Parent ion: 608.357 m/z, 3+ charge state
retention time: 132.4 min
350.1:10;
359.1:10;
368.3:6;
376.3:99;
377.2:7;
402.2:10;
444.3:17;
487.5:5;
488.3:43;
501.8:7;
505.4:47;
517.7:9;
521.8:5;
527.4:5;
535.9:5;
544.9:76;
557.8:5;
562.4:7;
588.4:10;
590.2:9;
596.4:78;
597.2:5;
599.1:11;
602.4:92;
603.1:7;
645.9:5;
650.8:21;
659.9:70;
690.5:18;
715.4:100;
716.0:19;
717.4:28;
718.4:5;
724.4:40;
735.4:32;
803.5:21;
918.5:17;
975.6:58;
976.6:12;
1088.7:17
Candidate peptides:
1) (tmt)-ILAYIDGLETEK(tmt), probability 99%
Mods: a TMT 6/10/11-plex tag on the N-terminus and a TMT 6/10/11-plex tag on K12; Molecular formula: C78[13C]8H141N15[15N]2O25; Cleavages seen: 8 of 11; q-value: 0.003; Taxon: Homo sapiens; Order not shown by the fragments: I1-A3, E9-T10
Fragment annotation:
m/z 368.3: y4(2+)
m/z 376.3: y1
m/z 377.2: y1 13C
m/z 444.3: y6-H2O(2+)
m/z 488.3: b7(2+)
m/z 501.8: y7-H2O(2+)
m/z 505.4: y2
m/z 527.4: b3
m/z 535.9: b8-H2O(2+)
m/z 544.9: b8(2+)
m/z 588.4: y3-H2O
m/z 602.4: precursor-H2O(3+)
m/z 650.8: b10-H2O(2+)
m/z 659.9: b10(2+)
m/z 690.5: b4
m/z 715.4: b11-H2O(2+)
m/z 717.4: y4-H2O
m/z 724.4: b11(2+)
m/z 735.4: y4
m/z 803.5: b5
m/z 918.5: b6
m/z 975.6: b7
m/z 976.6: b7 13C
m/z 1088.7: b8

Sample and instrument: The material is from Homo sapiens. Experimental condition: fraction: 17. Protease used: trypsin. Peptides were fragmented with CID and the spectra were recorded on Orbitrap Fusion Lumos. Low-resolution MS/MS; allow 0.5 m/z on fragment masses.